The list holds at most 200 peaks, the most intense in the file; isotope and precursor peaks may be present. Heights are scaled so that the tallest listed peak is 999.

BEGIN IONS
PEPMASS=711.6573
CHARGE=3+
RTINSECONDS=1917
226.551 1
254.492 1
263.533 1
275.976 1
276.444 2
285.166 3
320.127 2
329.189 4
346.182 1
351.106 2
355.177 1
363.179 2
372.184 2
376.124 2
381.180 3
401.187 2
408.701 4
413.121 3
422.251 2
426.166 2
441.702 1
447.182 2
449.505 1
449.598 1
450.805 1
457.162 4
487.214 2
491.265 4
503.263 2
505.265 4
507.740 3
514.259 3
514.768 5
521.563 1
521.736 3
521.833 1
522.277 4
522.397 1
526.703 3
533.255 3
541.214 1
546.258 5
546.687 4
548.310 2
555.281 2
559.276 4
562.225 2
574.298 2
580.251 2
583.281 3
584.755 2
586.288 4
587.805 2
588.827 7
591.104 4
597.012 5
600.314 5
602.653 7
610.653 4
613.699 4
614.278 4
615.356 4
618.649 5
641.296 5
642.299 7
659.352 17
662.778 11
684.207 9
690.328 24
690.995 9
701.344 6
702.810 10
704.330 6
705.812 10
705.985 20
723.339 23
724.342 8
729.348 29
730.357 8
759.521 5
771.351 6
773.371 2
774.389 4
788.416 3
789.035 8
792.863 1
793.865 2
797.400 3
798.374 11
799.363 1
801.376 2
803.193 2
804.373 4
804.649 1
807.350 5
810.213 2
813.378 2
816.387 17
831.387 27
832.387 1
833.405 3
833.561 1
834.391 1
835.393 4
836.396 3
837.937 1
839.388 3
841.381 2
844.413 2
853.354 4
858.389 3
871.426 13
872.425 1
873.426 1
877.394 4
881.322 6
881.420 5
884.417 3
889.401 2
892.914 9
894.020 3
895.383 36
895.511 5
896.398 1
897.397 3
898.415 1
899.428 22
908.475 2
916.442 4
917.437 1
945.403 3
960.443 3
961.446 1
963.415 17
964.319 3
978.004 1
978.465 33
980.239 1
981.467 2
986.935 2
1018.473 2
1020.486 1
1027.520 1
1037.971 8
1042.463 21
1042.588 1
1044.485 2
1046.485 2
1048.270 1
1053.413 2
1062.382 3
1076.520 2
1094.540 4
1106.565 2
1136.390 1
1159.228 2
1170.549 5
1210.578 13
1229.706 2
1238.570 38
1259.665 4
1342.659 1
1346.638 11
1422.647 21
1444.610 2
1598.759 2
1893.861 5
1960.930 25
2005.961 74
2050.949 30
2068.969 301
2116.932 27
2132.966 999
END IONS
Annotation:
  285.166 b2
  408.701 b7²⁺
  487.214 b4
  521.736 y9²⁺
  522.277 y4
  546.258 b9²⁺
  583.281 b5-NH3
  600.314 b5
  690.328 prec-CH4SO³⁺
  702.810 y12²⁺
  705.812 b12²⁺
  705.985 prec-NH3³⁺
  723.339 y6
  724.342 y6 13C
  729.348 b6
  730.357 b6 13C
  798.374 b7-H2O
  799.363 b7-NH3
  816.387 b7
  831.387 y8-CH4SO
  832.387 y8-CH4SO 13C
  858.389 y15-H2O²⁺
  877.394 y8-H2O
  895.383 y8
  897.397 b16-H2O²⁺
  945.403 b8-H2O
  963.415 b8
  1042.463 y9
  1170.549 y10
  1210.578 a10
  1238.570 b10
  2132.966 prec
Top candidate: RQDSLESM[+15.9949]KFGDSNTVM[+15.9949]R
Certainty: 0.90
Alternatives: none found
Modified residues: oxidation on M8 and oxidation on M17
Cleavages seen: 10 of 17
Source protein: Desmoplakin (DSP, P15924)
Precursor neutral mass: 2131.950 Da
Residues whose order the peaks leave open: R1-Q2, D3-S4, G11-D12, S13-N14, T15-R18

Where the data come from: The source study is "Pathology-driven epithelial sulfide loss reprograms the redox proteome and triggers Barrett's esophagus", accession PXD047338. Sample species: Homo sapiens. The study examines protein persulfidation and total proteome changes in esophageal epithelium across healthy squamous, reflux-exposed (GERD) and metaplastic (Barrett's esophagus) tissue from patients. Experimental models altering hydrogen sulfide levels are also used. Sample conditions: material: esophageal biopsy. Proteins were cut into peptides with trypsin. Measured on timsTOF Pro 2.